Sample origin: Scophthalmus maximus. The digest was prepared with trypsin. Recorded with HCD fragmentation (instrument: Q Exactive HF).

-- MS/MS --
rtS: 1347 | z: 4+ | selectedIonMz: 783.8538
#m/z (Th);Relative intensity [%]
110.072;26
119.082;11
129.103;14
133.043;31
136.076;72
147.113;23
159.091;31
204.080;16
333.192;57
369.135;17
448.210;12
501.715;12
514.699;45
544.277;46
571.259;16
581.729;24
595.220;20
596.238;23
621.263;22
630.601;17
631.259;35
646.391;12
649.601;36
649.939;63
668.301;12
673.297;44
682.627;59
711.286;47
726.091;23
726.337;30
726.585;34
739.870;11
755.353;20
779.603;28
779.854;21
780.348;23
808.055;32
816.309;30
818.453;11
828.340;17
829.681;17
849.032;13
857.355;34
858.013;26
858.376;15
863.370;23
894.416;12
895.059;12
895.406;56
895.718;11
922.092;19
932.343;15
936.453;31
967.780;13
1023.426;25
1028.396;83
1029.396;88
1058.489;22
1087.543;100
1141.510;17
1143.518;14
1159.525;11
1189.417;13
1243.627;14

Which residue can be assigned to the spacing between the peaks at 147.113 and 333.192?
Spacing 186.079 -> tryptophan (W), residue mass 186.079.

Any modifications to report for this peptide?
Yes, it is modified: carbamidomethylation on C1, carbamidomethylation on C10 and carbamidomethylation on C14.

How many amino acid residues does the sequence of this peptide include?
Its length is 28 residues.

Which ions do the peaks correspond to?
y1 +K 147.11 | y2 +W 333.19 | y5 +TLV 646.39 | y7 +GD 818.45 | y10 +PGD 1087.54 | y10²⁺ 544.28 | y12 +GV 1243.63 | y17²⁺ 936.45 | y22³⁺ 808.06 | y25³⁺ +VQD 922.09 | y26³⁺ +H 967.78 | y26⁴⁺ 726.09 | b3 +C[+57.0215]AH 369.14 | b6 +VQD 711.29 | b9²⁺ +GPH 501.72 | b10²⁺ +C[+57.0215] 581.73 | b11²⁺ +V 631.26 | b14²⁺ +PHC[+57.0215] 828.34 | b16³⁺ +PH 630.60 | b17³⁺ +G 649.60 | b18²⁺ +V 1023.43 | b18³⁺ 682.63 | b23³⁺ 829.68 | b24³⁺ +T 863.37 | y1-H2O 129.10 | a1 133.04 | a2 204.08 | precursor-NH3⁴⁺ 779.60 | Imm-H 110.07 | Imm-W 159.09 | b17³⁺ iso1 649.94 | y26⁴⁺ iso1 726.34 | y26⁴⁺ iso2 726.59 | precursor-NH3⁴⁺ iso1 779.85

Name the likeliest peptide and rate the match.
C[+57.0215]AHVQDGPHC[+57.0215]VPHC[+57.0215]PHGVPGDGDTLVWK
Certainty: secure